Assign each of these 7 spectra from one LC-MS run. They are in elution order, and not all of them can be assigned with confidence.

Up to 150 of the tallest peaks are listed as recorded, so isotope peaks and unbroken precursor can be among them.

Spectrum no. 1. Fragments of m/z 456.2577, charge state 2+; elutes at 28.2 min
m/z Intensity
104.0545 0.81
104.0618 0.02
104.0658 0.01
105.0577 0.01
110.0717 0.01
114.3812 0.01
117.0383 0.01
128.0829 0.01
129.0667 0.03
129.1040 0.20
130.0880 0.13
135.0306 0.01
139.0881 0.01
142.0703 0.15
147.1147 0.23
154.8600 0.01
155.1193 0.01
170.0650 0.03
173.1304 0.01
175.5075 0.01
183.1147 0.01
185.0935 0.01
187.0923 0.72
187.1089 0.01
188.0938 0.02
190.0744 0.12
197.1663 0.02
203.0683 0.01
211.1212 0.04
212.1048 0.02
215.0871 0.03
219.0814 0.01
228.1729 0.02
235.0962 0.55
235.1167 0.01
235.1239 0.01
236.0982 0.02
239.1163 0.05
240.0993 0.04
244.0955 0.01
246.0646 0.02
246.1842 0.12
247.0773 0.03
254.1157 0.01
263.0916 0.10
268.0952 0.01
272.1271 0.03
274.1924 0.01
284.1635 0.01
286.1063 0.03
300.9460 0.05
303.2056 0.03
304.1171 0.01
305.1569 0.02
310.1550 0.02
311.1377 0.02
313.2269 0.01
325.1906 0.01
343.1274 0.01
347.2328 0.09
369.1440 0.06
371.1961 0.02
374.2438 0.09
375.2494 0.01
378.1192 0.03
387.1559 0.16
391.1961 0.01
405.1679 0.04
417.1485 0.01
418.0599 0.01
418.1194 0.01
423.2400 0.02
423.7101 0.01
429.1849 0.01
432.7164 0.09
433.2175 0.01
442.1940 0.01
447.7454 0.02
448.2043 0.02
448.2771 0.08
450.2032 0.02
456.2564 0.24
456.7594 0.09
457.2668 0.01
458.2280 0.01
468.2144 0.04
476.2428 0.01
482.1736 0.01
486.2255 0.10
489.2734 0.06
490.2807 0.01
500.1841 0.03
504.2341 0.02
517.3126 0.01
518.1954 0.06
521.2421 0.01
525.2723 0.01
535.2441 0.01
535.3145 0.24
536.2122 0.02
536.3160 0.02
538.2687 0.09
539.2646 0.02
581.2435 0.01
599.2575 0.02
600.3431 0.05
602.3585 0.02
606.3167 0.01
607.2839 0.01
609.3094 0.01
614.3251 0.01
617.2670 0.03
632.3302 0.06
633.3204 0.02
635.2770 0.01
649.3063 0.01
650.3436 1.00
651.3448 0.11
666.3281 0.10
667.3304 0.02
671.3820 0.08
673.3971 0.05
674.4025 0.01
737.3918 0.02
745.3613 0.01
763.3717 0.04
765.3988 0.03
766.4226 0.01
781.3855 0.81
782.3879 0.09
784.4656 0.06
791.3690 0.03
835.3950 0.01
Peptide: unassigned
Precursor neutral mass: 910.501 Da

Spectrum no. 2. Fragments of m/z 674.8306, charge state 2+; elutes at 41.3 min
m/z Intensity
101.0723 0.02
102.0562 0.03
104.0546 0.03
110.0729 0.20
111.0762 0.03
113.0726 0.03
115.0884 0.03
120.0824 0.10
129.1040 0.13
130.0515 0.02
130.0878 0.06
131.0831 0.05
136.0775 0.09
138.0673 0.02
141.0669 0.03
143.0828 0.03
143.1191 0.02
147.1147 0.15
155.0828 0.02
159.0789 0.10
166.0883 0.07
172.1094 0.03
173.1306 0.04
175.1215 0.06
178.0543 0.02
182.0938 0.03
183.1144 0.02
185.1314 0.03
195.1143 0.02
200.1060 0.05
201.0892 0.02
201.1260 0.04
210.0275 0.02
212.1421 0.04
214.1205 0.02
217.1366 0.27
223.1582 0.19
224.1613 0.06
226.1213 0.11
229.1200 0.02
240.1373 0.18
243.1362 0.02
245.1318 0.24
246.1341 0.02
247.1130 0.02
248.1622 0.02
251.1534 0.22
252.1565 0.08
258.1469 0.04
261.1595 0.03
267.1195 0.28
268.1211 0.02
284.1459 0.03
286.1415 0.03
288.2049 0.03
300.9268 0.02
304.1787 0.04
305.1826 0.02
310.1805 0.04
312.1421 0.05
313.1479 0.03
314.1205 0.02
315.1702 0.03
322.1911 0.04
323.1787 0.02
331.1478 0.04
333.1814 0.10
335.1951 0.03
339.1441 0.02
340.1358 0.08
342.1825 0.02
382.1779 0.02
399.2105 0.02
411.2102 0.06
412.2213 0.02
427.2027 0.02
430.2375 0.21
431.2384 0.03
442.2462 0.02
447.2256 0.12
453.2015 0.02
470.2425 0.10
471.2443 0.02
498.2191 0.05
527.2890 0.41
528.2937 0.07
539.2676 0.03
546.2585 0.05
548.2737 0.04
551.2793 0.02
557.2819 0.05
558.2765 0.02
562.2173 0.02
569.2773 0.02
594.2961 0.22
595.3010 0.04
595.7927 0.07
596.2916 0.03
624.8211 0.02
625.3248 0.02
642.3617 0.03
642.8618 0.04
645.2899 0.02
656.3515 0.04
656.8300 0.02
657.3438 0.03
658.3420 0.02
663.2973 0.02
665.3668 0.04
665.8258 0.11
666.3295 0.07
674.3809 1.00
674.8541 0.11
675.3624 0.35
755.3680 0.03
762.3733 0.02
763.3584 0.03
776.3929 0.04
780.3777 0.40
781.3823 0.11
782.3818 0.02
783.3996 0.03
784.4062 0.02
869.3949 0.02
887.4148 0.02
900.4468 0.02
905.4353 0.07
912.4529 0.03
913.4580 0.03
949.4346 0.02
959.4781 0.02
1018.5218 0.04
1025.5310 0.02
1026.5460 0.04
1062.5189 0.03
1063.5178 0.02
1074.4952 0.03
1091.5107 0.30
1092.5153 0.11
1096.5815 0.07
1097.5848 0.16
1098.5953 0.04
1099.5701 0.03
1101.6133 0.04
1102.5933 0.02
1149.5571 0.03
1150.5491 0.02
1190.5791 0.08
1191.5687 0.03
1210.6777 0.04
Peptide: QAMIELDGTENK
Probability: 0.90
Modified residues: none
Precursor error: +9.3 ppm
Bonds covered: 8 of 11
Precursor neutral mass: 1347.647 Da
Peaks accounted for: 147.11 y1, 261.16 y2, 548.27 y5, 663.30 y6, 776.39 y7, 905.44 y8, 1018.52 y9, 1149.56 y10, 200.11 b2, 331.15 b3, 129.10 y1-H2O, 130.09 y1-NH3, 645.29 y6-H2O, 887.41 y8-H2O, 182.09 b2-H2O, 314.12 b3-NH3, 427.20 b4-NH3, 101.07 a1, 172.11 a2, 665.83 precursor-H2O 2+, 102.06 immonium E, 104.05 immonium M, 666.33 precursor-H2O 2+ M+1

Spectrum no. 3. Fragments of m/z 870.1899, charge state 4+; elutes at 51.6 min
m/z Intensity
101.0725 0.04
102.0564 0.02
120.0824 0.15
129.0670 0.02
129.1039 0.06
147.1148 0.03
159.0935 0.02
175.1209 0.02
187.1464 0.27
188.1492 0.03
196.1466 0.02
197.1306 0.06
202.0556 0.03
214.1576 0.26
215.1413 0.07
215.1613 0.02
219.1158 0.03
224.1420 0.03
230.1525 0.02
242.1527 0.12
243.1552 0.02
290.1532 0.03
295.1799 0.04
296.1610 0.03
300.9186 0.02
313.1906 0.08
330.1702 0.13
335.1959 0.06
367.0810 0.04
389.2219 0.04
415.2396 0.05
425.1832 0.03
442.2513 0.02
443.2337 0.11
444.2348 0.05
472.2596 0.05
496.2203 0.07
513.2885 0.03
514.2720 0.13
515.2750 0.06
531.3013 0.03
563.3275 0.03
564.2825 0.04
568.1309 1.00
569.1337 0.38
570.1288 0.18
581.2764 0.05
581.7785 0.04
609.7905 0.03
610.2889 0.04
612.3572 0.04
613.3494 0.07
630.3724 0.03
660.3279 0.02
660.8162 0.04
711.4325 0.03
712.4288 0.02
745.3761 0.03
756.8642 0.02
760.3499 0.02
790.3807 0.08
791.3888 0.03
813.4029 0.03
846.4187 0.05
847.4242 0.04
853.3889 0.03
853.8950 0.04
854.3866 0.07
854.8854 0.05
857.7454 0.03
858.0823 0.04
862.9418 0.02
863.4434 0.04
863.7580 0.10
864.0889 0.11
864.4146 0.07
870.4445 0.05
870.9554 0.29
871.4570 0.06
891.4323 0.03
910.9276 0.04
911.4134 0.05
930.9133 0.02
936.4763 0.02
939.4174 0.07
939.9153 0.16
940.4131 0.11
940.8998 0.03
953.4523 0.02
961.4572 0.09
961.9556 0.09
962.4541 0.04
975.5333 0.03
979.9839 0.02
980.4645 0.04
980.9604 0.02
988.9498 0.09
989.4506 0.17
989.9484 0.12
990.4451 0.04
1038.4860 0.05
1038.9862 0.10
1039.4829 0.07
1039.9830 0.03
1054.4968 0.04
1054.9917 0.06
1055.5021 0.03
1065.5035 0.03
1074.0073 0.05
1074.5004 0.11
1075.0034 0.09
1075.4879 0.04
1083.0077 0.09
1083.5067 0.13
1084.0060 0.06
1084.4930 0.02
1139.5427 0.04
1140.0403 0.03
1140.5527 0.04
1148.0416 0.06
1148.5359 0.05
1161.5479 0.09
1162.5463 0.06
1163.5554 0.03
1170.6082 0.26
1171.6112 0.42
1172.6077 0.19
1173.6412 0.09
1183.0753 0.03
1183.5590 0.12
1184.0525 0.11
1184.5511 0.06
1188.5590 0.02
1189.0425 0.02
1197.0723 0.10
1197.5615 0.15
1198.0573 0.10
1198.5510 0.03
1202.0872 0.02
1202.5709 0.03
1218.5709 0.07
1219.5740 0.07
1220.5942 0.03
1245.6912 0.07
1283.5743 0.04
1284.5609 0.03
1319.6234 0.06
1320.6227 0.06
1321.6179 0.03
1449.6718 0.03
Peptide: KTAYVGLNQVDSQNSFVITKPDNQDSADFFK as its M+1 isotope
Probability: 0.50
Also possible: KTAYVGLNQVDSQN(+0.98)SFVITKPDNQDSADFFK (0.25); KTAYVGLNQVDSQ(+0.98)NSFVITKPDNQDSADFFK (0.05)
Precursor neutral mass: 3476.730 Da (M+1 peak)
Peaks accounted for for the leading candidate: 147.11 y1, 1283.57 y11, 756.86 y13 2+, 813.40 y14 2+, 862.94 y15 2+, 936.48 y16 2+, 979.98 y17 2+, 1202.09 y21 2+, 230.15 b2, 563.33 b5, 975.53 b9, 129.10 y1-H2O, 415.24 b8-H2O 2+, 101.07 immonium Q, 120.08 immonium F, 863.44 y15 2+ M+1

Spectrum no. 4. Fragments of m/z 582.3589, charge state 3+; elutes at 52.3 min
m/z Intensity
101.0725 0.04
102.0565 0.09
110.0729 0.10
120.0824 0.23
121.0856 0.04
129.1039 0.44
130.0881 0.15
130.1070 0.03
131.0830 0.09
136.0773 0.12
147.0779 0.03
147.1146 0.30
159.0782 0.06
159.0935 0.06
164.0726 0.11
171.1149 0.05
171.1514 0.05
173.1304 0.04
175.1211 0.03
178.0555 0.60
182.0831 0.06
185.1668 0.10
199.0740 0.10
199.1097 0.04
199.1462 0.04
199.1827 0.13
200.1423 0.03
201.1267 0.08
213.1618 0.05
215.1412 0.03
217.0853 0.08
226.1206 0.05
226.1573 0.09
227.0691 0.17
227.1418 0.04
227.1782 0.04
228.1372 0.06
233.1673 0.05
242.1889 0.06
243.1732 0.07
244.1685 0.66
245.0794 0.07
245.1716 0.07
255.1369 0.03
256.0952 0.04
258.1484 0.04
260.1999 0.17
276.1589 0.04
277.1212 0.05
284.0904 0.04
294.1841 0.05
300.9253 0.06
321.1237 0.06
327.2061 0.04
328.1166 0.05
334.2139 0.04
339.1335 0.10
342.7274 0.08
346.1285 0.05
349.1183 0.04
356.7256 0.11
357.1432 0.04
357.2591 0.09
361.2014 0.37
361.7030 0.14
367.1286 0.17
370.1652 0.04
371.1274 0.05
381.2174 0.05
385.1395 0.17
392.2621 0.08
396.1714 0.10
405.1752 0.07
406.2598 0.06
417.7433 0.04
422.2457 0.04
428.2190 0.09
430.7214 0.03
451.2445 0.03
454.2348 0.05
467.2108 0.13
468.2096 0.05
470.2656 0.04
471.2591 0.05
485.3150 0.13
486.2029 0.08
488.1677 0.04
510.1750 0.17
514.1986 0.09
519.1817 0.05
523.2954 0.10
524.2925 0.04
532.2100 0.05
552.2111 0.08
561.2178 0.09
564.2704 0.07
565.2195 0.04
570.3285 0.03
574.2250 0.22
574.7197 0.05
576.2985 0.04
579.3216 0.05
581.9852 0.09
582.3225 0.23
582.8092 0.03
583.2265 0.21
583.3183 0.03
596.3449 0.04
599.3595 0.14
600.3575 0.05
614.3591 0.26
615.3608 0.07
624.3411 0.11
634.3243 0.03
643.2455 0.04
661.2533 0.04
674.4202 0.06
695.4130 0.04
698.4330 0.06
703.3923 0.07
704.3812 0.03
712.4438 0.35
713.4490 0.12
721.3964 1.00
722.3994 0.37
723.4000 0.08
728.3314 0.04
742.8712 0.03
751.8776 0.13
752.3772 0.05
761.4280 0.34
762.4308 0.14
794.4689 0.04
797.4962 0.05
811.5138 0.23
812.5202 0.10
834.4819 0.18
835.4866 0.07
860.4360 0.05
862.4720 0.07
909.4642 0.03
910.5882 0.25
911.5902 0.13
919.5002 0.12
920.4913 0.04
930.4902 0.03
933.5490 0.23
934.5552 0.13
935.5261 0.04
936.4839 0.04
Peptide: IKSGVNLVVLPTTQFK as its M+1 isotope
Probability: 0.99
Modified residues: none
Bonds covered: 12 of 15
Precursor neutral mass: 1744.055 Da (M+1 peak)
Peaks accounted for: 147.11 y1, 294.18 y2, 422.25 y3, 523.30 y4, 624.34 y5, 721.40 y6, 361.20 y6 2+, 834.48 y7, 417.74 y7 2+, 933.55 y8, 242.19 b2, 485.32 b5, 599.36 b6, 712.44 b7, 356.73 b7 2+, 811.51 b8, 406.26 b8 2+, 910.59 b9, 129.10 y1-H2O, 130.09 y1-NH3, 703.39 y6-H2O, 695.41 b7-NH3, 327.21 internal-VNL, 428.22 internal-PTTQ, 101.07 immonium Q, 120.08 immonium F, 121.09 immonium F M+1, 130.11 y1-H2O M+1, 361.70 y6 2+ M+1, 600.36 b6 M+1, 713.45 b7 M+1, 722.40 y6 M+1, 723.40 y6 M+2, 812.52 b8 M+1, 835.49 y7 M+1, 911.59 b9 M+1, 934.56 y8 M+1

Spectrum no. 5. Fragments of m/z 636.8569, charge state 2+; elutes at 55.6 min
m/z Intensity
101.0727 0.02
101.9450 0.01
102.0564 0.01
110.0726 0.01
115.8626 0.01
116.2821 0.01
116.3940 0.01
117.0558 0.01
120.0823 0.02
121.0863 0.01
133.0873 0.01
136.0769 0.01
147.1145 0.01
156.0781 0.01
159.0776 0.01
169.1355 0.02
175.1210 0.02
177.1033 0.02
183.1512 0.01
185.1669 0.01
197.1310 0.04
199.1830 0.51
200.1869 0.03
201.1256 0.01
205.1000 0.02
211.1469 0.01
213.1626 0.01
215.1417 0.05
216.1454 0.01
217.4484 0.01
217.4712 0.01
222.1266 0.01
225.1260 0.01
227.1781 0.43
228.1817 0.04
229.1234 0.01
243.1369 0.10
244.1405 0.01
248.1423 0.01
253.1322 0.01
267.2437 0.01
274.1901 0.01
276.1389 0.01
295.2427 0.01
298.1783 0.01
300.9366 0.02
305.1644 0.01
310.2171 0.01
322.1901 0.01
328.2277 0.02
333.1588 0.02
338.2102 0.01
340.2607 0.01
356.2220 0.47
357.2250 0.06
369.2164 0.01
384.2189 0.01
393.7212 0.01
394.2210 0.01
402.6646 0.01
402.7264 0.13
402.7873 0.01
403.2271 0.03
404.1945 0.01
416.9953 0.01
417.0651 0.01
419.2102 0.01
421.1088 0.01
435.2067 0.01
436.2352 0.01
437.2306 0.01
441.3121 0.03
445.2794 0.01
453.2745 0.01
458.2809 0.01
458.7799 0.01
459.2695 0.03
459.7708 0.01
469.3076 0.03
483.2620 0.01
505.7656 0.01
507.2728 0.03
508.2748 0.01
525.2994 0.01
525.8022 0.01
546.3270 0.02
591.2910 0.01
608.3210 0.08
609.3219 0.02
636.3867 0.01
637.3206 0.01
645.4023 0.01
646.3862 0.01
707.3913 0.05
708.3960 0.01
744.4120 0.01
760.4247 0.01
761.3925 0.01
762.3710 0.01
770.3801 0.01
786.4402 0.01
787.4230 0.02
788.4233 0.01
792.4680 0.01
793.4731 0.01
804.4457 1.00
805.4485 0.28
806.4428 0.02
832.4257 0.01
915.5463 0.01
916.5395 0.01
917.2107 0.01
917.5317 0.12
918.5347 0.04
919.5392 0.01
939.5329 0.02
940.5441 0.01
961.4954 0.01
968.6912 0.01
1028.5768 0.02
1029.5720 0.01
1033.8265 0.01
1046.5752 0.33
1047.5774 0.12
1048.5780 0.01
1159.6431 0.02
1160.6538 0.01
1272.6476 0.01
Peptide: GFQFFVTAQVK as its M+1 isotope
Probability: 0.70
Precursor neutral mass: 1271.699 Da (M+1 peak)
Peaks accounted for: 147.11 y1, 445.28 y4, 546.33 y5, 645.40 y6, 792.47 y7, 939.53 y8, 205.10 b2, 333.16 b3, 525.30 y9-H2O 2+, 177.10 a2, 305.16 a3, 101.07 immonium Q, 120.08 immonium F, 121.09 immonium F M+1, 525.80 y9-H2O 2+ M+1, 793.47 y7 M+1, 940.54 y8 M+1

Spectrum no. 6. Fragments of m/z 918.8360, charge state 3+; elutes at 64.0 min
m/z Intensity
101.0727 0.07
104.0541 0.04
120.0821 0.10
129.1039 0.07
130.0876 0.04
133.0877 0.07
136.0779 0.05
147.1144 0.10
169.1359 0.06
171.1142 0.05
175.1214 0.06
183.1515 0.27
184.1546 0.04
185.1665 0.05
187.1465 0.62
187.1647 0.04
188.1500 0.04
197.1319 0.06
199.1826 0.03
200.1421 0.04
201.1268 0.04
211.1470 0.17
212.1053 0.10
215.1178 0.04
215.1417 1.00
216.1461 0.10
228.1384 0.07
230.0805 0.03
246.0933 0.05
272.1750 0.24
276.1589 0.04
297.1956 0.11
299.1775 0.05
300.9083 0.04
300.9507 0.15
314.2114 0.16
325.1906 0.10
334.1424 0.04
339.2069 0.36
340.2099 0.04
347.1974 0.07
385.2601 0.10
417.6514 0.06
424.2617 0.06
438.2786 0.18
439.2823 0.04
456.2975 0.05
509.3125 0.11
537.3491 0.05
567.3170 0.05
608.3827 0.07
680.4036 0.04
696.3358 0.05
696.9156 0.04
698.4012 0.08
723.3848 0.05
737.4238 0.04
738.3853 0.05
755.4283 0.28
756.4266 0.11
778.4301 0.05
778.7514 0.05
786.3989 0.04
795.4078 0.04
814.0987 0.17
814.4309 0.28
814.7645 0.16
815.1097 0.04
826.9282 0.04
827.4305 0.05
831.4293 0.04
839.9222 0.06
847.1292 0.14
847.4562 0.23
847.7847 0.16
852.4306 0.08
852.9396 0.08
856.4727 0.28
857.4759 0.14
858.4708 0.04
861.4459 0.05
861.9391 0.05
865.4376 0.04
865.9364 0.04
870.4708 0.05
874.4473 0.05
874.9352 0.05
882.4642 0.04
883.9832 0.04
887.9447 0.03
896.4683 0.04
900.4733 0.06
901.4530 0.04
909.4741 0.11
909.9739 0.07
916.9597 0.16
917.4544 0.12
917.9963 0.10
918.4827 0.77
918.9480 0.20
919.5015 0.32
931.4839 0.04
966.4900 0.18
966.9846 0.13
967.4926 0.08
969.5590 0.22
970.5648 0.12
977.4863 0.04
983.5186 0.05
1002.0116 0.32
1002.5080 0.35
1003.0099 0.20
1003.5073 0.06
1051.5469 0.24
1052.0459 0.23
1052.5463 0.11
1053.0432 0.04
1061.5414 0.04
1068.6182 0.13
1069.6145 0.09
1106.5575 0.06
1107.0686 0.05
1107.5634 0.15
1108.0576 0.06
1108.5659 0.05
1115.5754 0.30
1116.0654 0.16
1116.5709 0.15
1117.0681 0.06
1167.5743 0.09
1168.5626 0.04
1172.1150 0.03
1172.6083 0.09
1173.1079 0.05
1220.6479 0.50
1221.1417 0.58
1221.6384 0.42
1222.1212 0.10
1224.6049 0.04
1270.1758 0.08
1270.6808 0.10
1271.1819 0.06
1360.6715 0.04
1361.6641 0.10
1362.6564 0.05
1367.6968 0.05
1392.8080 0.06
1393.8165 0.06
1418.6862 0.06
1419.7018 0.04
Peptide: AFDPLSTVNGLNMPGGIVLTGGNAALPR as its M+2 isotope
Probability: 0.85
Modified residues: none
Bonds covered: 13 of 27
Precursor neutral mass: 2753.486 Da (M+2 peak)
Peaks accounted for: 175.12 y1, 272.18 y2, 385.26 y3, 456.30 y4, 698.40 y7, 755.43 y8, 856.47 y9, 969.56 y10, 1068.62 y11, 1392.81 y15, 696.92 y15 2+, 334.14 b3, 831.43 b8, 1115.58 b11, 1360.67 b13, 104.05 immonium M, 120.08 immonium F, 756.43 y8 M+1, 857.48 y9 M+1, 970.56 y10 M+1, 1069.61 y11 M+1, 1116.57 b11 M+1, 1361.66 b13 M+1, 1362.66 b13 M+2, 1393.82 y15 M+1

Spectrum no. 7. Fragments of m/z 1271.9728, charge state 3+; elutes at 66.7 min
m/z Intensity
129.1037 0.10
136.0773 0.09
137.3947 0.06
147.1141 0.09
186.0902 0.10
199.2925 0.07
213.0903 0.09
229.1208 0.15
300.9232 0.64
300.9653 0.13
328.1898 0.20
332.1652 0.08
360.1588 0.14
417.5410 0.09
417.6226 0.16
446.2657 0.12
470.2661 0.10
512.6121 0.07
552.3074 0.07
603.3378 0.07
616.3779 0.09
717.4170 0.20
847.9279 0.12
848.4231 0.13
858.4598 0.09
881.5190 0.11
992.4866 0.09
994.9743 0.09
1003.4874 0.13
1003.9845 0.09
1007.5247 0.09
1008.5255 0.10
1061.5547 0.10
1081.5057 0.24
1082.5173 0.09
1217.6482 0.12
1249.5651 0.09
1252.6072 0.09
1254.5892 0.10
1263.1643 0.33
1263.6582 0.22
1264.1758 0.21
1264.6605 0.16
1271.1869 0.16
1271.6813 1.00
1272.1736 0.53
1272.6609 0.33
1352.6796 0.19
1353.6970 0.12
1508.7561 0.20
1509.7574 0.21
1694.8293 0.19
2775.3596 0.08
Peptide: QGFIN(+0.98)ALSEHGITYNPDFIWGVENTYQTGLDAIK as its M+1 isotope
Probability: 0.60
Also possible: QGFINALSEHGITYN(+0.98)PDFIWGVENTYQTGLDAIK as its M+1 isotope (0.15); QGFINALSEHGITYNPDFIWGVENTYQTGLDAIK as its M+2 isotope (0.10)
From protein: LacI family DNA-binding transcriptional regulator (KII88_07540, A0AB35G0J1)
Precursor neutral mass: 3812.897 Da (M+1 peak)
Peaks accounted for for the leading candidate: 147.11 y1, 446.27 y4, 616.38 y6, 717.42 y7, 1008.53 y9, 1352.68 y12, 1508.76 y14, 1694.83 y15, 847.93 y15 2+, 186.09 b2, 1003.49 b18 2+, 129.10 y1-H2O, 1081.51 b10-NH3, 994.97 b18-NH3 2+, 360.16 internal-PDF, 136.08 immonium Y, 848.42 y15 2+ M+1, 1003.98 b18 2+ M+1, 1082.52 b10-NH3 M+1, 1509.76 y14 M+1

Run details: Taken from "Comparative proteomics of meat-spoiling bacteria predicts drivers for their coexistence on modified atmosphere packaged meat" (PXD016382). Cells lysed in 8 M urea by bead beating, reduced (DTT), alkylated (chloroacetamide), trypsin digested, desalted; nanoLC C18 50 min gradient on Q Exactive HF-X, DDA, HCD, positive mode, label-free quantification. Recorded for this sample: material: bacterial cells; medium: meat simulation medium; time: exponential growth phase. The sample was digested using trypsin. MS/MS on Q Exactive HF-X, fragmentation by HCD.